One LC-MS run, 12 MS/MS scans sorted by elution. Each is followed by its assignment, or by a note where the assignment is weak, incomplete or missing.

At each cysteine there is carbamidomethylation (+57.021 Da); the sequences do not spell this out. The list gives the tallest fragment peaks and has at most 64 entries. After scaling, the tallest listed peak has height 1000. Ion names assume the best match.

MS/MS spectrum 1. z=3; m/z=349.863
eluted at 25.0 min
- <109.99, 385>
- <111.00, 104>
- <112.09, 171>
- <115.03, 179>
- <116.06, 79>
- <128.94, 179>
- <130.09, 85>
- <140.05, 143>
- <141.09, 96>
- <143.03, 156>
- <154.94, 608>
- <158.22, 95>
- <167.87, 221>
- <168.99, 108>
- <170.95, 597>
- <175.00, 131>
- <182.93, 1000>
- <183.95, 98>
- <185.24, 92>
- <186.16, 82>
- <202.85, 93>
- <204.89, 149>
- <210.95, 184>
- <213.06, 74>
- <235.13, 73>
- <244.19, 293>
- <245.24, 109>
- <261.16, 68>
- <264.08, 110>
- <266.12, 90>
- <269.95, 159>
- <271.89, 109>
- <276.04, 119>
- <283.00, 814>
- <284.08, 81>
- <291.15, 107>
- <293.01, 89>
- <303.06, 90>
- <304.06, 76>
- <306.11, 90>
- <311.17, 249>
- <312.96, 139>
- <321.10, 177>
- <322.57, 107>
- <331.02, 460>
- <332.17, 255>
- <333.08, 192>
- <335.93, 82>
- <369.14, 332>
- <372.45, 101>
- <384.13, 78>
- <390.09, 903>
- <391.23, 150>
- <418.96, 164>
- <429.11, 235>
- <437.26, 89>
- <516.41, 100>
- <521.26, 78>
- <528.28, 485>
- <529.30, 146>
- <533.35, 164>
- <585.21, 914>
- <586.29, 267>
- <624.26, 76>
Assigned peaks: 390.09: y4, 331.02: y10^3, 109.99: imm. H, 369.14: y7^2, 311.17: b4, 128.94: b2, 418.96: y8^2, 391.23: y4 M+1, 175.00: y1, 264.08: y5^2, 437.26: b10^2, 521.26: b6, 624.26: y6, 213.06: b5^2, 261.16: b6^2
Proposed peptide: GAT[-18.0106]VLPHGTGR
Match confidence: 85%
Chemical formula: C45H74N16O13; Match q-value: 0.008; Protein's organism: Escherichia coli

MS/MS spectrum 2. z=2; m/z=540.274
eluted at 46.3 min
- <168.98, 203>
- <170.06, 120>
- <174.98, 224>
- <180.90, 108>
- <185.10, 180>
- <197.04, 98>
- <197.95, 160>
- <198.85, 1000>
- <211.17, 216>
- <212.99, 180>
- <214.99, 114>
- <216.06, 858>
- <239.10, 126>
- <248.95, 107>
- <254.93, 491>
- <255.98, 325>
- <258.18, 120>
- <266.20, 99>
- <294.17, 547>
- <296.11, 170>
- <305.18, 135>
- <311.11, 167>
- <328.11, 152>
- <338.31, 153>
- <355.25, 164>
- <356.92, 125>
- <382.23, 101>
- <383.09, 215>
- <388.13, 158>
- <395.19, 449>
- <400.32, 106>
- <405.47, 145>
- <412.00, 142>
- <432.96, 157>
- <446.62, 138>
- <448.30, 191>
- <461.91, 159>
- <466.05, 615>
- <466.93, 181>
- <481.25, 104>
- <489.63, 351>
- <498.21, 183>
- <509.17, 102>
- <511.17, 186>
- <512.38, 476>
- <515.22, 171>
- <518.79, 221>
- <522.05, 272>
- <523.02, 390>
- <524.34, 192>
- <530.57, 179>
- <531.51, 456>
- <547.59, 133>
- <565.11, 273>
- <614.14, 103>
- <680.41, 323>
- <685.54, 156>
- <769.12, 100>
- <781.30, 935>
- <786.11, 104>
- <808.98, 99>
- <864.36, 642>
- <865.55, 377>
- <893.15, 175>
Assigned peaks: 781.30: y7, 216.06: b2, 864.36: y8, 466.05: y4, 294.17: y2, 531.51: prec-18^2, 395.19: y3, 865.55: y8 M+1, 489.63: y9^2, 680.41: y6, 565.11: y5, 383.09: b4-17, 498.21: b5-17, 466.93: y4 M+1, 515.22: b5, 197.95: b2-18, 432.96: y8^2, 400.32: b4, 786.11: b8, 614.14: b6, 382.23: b4-18 or y7-18^2
Proposed peptide: TNT[-18.0106]TDVATFK
Match confidence: 85%
Chemical formula: C47H74N12O17; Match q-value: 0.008; Protein's organism: Escherichia coli

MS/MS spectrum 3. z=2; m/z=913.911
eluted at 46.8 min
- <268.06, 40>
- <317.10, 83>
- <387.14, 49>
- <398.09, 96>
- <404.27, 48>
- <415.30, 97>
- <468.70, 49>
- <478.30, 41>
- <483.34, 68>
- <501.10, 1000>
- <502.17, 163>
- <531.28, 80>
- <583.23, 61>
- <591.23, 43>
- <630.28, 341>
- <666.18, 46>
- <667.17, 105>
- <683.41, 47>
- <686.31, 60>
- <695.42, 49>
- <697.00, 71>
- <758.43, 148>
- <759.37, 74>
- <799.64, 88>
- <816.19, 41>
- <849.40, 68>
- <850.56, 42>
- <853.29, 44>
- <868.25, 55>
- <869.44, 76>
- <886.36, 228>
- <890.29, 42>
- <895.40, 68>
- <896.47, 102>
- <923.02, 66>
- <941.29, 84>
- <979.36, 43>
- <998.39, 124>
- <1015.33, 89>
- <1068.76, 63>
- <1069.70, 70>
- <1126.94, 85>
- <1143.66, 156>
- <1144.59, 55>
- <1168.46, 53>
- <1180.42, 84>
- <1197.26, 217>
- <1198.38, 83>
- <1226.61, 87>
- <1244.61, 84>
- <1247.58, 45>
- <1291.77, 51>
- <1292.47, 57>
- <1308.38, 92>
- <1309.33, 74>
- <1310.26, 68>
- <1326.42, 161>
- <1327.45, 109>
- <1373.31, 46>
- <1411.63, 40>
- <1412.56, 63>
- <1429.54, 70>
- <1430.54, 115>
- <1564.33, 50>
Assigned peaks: 501.10: y5, 630.28: y6, 886.36: y8, 1197.26: b10, 502.17: y5 M+1, 1326.42: b11, 1143.66: y10, 758.43: y7, 1327.45: b11 M+1, 667.17: b6-17, 415.30: b3, 398.09: b3-17, 1308.38: b11-18, 799.64: y14^2, 1226.61: y11-18, 941.29: b8, 1244.61: y11, 1180.42: b10-17, 317.10: y3, 1198.38: b10 M+1, 869.44: y8-17, 759.37: y7 M+1, 483.34: y5-18, 1412.56: y13, 583.23: b5, 868.25: y8-18, 1144.59: y10 M+1, 404.27: y4, 666.18: b6-18
Proposed peptide: NNWGQ[-17.0265]TEQQQEPSAAR
Match confidence: 25%
Close rivals: N[-17.0265]NWGQTEQQQEPSAAR (confidence 20%); NN[-17.0265]WGQTEQQQEPSAAR (confidence 20%)

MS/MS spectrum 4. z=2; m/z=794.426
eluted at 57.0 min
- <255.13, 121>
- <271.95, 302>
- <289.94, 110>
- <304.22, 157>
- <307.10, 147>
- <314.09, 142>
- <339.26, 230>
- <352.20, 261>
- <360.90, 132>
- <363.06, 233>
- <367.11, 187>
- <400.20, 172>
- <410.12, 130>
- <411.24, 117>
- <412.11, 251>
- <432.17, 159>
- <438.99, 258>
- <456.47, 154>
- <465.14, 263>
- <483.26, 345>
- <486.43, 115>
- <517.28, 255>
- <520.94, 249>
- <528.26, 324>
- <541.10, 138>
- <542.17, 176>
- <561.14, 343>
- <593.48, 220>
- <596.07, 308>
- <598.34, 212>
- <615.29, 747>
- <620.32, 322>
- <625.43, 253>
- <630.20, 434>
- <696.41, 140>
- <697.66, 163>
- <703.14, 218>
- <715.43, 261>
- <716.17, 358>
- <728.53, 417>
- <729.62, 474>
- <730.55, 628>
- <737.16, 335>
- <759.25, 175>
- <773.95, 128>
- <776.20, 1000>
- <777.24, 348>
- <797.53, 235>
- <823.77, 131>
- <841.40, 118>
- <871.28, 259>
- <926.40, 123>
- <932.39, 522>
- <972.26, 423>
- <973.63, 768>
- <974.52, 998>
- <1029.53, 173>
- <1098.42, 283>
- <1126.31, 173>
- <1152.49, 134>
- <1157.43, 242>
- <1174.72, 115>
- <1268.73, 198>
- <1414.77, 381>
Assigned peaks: 974.52: y8, 973.63: b10, 615.29: y5, 728.53: y6, 483.26: b6-18, 528.26: y4, 271.95: y2, 715.43: y13^2, 339.26: b4-18, 598.34: y5-17, 400.20: y3, 255.13: y2-17, 841.40: y7-18, 1174.72: y10
Proposed peptide: SAPTGSIN[+0.9840]MISKQPR
Match confidence: 55%
Close rivals: SAPTGSINMISKQPR selected as M+1 (confidence 30%)
Protein's organism: Escherichia coli

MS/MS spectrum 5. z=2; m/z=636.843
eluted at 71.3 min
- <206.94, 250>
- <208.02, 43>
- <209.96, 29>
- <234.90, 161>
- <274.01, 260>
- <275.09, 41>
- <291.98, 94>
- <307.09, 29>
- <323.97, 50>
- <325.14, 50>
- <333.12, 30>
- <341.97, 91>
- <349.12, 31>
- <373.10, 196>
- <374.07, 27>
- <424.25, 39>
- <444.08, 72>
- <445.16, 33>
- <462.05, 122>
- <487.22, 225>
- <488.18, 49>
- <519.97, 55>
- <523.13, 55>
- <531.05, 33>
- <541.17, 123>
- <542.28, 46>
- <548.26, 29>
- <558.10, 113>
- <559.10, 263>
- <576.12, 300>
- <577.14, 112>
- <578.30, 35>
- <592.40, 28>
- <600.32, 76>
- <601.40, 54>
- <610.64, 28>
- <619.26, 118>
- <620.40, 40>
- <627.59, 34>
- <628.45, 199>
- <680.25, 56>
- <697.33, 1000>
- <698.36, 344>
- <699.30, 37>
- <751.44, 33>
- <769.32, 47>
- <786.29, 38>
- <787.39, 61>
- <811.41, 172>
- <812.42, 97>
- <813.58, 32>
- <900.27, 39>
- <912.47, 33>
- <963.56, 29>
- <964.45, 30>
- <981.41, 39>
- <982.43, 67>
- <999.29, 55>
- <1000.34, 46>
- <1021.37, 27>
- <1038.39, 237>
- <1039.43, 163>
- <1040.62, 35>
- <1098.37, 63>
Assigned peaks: 697.33: y6, 698.36: y6 M+1, 576.12: b6, 559.10: b6-17, 274.01: y2 or b3-18, 206.94: a2, 1038.39: y10, 487.22: y4, 628.45: prec-17^2, 373.10: y3, 811.41: y7, 1039.43: y10 M+1, 234.90: b2, 462.05: b5, 558.10: b6-18, 577.14: b6 M+1, 812.42: y7 M+1, 291.98: b3, 600.32: y5, 444.08: b5-18, 1098.37: b11, 680.25: y6-17, 999.29: b10, 488.18: y4 M+1, 900.27: b9, 786.29: b8, 912.47: y8, 349.12: y6^2, 964.45: y9-17, 374.07: y3 M+1, 1021.37: y10-17
Proposed peptide: AYGS[-18.0106]TNPINVVR
Match confidence: 75%
Close rivals: AYGST[-18.0106]NPINVVR (confidence 10%)
Protein's organism: Escherichia coli

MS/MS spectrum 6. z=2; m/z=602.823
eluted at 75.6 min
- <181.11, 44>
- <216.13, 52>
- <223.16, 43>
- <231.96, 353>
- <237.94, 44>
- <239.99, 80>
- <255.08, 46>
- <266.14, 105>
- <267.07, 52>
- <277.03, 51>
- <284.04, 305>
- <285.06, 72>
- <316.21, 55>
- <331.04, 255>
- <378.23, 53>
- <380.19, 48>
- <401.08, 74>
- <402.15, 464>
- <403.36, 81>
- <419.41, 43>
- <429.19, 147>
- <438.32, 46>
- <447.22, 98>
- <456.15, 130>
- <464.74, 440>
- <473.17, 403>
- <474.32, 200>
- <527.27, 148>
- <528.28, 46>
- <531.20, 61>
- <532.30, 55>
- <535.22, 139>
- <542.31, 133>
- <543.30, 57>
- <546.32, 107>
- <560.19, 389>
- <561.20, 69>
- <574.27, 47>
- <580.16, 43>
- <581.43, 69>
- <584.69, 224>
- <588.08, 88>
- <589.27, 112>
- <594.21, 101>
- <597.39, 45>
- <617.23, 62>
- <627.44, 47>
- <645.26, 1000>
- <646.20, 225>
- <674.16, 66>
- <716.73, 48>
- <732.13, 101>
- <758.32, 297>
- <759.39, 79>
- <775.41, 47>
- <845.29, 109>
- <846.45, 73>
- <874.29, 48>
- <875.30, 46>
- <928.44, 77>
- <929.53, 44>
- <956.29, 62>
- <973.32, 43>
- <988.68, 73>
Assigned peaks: 645.26: y7, 402.15: y4, 464.74: y10^2, 473.17: y5, 560.19: b5, 231.96: y2, 758.32: y8, 331.04: y3, 646.20: y7 M+1, 429.19: b4-18, 542.31: b5-18, 456.15: y5-17, 589.27: a6, 845.29: y9, 546.32: y11^2, 732.13: b7, 447.22: b4, 588.08: y6, 759.39: y8 M+1, 928.44: y10, 846.45: y9 M+1, 561.20: b5 M+1, 617.23: b6, 543.30: b5-18 M+1, 277.03: b2, 874.29: b9, 929.53: y10 M+1, 973.32: b10
Proposed peptide: LYT[-18.0106]SLGDAAVGR
Match confidence: 45%
Close rivals: LYTS[-18.0106]LGDAAVGR (confidence 40%)
Protein's organism: Escherichia coli

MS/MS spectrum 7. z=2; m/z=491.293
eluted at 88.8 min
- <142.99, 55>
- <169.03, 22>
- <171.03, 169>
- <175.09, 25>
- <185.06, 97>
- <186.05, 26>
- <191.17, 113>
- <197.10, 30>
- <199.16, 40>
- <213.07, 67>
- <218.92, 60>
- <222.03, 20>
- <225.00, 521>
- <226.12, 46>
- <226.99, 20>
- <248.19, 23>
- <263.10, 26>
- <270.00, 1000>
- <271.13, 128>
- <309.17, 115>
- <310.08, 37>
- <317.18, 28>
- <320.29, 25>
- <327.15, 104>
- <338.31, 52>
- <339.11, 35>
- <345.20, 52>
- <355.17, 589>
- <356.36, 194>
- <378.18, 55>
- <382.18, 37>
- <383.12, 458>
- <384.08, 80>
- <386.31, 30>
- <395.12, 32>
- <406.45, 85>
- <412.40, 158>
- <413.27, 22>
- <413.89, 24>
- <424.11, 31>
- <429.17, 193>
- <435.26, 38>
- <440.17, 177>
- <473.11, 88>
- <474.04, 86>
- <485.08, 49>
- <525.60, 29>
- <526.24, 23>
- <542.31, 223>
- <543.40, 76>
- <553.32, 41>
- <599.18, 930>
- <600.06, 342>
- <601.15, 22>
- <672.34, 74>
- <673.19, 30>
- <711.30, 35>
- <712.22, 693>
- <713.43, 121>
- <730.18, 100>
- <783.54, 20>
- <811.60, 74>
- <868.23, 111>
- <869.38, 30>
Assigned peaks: 270.00: b3, 599.18: y7, 712.22: y8, 355.17: a4, 383.12: b4, 600.06: y7 M+1, 542.31: y6, 429.17: y5, 440.17: b5, 171.03: b2, 868.23: y10, 406.45: y9^2, 384.08: b4 M+1, 543.40: y6 M+1, 142.99: a2, 553.32: b6, 869.38: y10 M+1
Proposed peptide: IGVLGLN[-17.0265]GAGK
Match confidence: 70%

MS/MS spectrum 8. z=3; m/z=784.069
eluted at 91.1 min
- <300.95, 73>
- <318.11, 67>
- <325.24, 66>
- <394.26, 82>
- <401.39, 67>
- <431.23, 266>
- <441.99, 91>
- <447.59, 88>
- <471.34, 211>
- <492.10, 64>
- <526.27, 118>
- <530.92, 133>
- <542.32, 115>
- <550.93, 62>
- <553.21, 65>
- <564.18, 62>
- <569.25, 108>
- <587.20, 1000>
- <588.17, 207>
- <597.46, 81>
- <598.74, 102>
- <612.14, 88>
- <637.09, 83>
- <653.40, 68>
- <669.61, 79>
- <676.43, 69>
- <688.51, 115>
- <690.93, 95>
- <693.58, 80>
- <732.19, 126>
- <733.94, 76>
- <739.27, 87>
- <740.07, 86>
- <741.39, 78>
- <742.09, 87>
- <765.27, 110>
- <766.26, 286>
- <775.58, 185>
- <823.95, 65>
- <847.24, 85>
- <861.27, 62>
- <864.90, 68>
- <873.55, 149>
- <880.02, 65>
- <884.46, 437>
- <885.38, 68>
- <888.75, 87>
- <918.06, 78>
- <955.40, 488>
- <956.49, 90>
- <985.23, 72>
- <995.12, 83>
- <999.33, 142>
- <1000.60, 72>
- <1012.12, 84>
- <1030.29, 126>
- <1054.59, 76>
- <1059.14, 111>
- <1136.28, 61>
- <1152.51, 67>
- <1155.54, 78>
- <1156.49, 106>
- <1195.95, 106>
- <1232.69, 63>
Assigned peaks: 587.20: y6, 955.40: y10, 884.46: y9, 588.17: y6 M+1, 873.55: b17-18^2, 999.33: b9, 1030.29: b20^2, 1059.14: b21^2 or y21-18^2, 569.25: y6-18 or y12-18^2, 598.74: b11^2, 956.49: y10 M+1, 995.12: b19^2, 394.26: y8^2, 1155.54: y12, 1054.59: y11, 676.43: y14^2, 553.21: b5
Proposed peptide: SQTVHFQGNPVTVAN[-17.0265]SIPQAGSK
Match confidence: 85%
Chemical formula: C102H160N30O34; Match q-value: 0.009; Protein's organism: Escherichia coli

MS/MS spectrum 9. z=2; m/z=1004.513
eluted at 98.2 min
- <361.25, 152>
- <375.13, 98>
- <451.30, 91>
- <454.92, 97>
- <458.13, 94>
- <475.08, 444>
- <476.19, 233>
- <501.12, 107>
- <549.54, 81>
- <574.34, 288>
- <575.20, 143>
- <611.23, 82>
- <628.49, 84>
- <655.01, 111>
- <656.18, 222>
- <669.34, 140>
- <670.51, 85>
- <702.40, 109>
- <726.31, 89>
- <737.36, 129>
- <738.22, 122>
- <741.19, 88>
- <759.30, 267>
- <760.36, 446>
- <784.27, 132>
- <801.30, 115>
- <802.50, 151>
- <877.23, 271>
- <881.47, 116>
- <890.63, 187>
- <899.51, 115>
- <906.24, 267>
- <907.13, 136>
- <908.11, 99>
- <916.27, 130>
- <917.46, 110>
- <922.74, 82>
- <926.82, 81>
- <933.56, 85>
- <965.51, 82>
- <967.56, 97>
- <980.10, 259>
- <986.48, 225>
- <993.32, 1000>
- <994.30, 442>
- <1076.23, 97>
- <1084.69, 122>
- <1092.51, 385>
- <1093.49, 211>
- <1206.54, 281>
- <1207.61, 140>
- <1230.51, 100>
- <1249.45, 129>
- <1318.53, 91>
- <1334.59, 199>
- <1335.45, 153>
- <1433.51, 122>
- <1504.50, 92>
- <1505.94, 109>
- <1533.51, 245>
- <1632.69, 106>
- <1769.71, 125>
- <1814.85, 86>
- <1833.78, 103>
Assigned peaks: 993.32: y9, 475.08: y4, 994.30: y9 M+1, 1092.51: y10, 574.34: y5, 906.24: y8, 759.30: y7, 1533.51: b14, 656.18: b6-17, 1093.49: y10 M+1, 361.25: y3, 575.20: y5 M+1, 907.13: y8 M+1, 784.27: b7-17, 916.27: b8, 1249.45: b11, 801.30: b7, 655.01: b6-18, 702.40: y6, 1833.78: b17, 375.13: b3, 458.13: y4-17, 1318.53: y12-17, 741.19: y7-18
Proposed peptide: M[+15.9949]LNQGLQN[+0.9840]VSFGQVNSVR
Match confidence: 70%
Close rivals: M[+15.9949]LNQGLQNVSFGQVNSVR selected as M+1 (confidence 5%)

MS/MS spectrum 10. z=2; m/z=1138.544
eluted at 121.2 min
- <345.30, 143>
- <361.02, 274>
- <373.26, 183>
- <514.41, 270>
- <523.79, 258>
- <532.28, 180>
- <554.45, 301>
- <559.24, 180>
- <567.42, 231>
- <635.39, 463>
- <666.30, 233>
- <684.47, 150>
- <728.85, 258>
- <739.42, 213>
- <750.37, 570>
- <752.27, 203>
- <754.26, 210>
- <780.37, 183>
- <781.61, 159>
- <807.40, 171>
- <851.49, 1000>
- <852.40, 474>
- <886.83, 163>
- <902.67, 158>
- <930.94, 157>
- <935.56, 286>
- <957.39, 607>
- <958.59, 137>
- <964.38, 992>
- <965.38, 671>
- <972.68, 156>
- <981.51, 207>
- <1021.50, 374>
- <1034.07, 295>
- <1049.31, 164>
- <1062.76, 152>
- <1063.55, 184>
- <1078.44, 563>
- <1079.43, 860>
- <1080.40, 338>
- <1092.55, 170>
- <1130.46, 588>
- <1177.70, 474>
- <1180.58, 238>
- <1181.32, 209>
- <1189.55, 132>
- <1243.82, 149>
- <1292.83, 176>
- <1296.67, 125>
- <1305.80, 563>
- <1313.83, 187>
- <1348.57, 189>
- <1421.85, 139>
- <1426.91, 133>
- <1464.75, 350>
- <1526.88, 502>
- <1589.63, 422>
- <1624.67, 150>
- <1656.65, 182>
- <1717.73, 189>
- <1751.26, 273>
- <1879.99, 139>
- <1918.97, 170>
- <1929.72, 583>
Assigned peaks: 851.49: y7, 964.38: y8, 965.38: y8 M+1, 1130.46: prec-17^2, 750.37: y6, 1078.44: y9, 1305.80: y11, 1526.88: b14, 1177.70: y10, 852.40: y7 M+1, 635.39: y5, 1021.50: y18^2, 514.41: a5, 1180.58: b11-18, 1624.67: b15-17
Proposed peptide: FSLPD[-18.0106]QDGEQVNLTDFQGQR
Match confidence: 25%
Close rivals: FSLPDQD[-18.0106]GEQVNLTDFQGQR (confidence 10%)

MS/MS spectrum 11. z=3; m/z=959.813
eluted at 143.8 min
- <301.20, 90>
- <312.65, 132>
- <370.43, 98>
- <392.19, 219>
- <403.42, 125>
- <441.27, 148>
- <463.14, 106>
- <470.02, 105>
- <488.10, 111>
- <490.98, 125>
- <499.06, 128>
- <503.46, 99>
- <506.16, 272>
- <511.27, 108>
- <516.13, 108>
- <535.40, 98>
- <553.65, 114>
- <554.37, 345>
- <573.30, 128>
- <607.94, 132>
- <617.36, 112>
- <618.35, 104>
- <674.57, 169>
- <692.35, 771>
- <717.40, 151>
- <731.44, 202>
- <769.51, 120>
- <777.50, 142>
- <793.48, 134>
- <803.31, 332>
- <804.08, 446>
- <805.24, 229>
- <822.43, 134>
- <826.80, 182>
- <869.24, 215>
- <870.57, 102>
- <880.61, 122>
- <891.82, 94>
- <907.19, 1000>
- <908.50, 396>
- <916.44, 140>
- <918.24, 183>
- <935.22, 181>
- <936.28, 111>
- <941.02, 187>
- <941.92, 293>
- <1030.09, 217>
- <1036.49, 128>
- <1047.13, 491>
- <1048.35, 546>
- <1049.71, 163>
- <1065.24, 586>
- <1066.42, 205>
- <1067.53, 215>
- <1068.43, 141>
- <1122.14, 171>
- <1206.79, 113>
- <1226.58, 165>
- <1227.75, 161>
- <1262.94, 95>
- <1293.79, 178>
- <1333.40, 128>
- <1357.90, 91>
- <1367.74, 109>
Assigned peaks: 692.35: y6, 506.16: y4, 392.19: y3-17, 822.43: y15^2, 1036.49: b19^2, 403.42: y7^2, 617.36: b11^2, 488.10: y4-18, 1367.74: y24^2
Proposed peptide: AAFDPHNRLNPGKICPPEGLDAPMMK selected as M+1
Match confidence: 60%

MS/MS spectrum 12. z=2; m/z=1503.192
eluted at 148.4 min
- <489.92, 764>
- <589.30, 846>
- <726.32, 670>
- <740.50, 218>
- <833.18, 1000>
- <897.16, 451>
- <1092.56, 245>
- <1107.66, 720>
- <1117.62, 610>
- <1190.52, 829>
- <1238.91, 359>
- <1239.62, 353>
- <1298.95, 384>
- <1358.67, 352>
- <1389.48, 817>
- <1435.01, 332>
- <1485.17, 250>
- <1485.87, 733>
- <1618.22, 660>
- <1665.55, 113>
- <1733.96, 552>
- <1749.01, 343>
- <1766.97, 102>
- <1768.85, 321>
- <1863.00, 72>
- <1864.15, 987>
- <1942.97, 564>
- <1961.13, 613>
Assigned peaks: 1190.52: y9, 1618.22: y13, 1961.13: y16, 1942.97: b17, 1239.62: b11-17, 1749.01: y14
Proposed peptide: QGDQGWQDEVLMIQEGQCWVIDDVR selected as M+1
Match confidence: 60%

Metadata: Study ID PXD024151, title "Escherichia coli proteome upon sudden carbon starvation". Sampled organism(s): Escherichia coli. The sample: material: cells. Proteins were digested with trypsin. Precursors were fragmented using CID; instrument: LTQ Orbitrap Elite. Fragment masses are of low resolution, good to about 0.5 m/z.